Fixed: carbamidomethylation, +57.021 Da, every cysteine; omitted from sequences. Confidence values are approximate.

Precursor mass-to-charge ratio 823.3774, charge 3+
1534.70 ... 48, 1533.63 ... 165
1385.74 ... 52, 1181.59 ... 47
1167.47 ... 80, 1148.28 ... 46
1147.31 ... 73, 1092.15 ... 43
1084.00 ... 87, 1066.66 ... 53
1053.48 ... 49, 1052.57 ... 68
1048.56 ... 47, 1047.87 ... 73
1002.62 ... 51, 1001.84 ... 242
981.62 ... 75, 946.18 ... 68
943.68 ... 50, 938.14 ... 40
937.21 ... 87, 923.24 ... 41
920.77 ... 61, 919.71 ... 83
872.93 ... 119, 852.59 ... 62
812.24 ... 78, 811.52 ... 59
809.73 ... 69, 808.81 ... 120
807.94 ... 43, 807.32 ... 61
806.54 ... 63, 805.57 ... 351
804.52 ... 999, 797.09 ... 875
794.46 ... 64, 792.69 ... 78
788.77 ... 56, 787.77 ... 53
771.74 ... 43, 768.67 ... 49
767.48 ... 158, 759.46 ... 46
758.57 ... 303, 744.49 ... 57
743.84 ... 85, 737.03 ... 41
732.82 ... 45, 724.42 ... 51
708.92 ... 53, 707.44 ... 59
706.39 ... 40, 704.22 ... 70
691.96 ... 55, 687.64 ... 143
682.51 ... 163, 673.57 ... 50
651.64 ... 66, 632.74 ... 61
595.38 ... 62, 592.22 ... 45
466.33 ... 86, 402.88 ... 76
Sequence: WEFEDSEEDPVTSIPYQLQR [0.90]
Molecular formula: C110H158N26O39
Calculated monoisotopic mass: 2467.1179 Da
Precursor error: -3.1 ppm
Intensity explained: 37%
Backbone bonds with an ion: 9 of 19
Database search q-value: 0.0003
Measured neutral mass: 2467.110 Da
Order not fixed by the main ion series: W1-E4, D5-S6, S13-I14, P15-R20
What each peak is: 804.52 (y6), 402.88 (y6++), 651.64 (y11++), 708.92 (y12++), 592.22 (b4), 794.46 (b6), 923.24 (b7), 1052.57 (b8), 1167.47 (b9), 632.74 (b10++), 682.51 (b11++), 732.82 (b12++), 1533.63 (b13-H2O), 767.48 (b13-H2O++), 805.57 (y6 13C), 1053.48 (b8 13C), 1534.70 (b13-H2O 13C)

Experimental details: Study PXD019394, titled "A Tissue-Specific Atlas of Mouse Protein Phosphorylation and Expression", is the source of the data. In terms of species, the sample is from Mus musculus. The sample: run type: fraction series; material: brain; extract: whole proteome, in-gel tryptic digest; fraction: 3. The peptides come from proteins digested with trypsin. Spectra were acquired by CID fragmentation; the instrument was LTQ Orbitrap. Expect fragment mass errors of up to 0.5 m/z.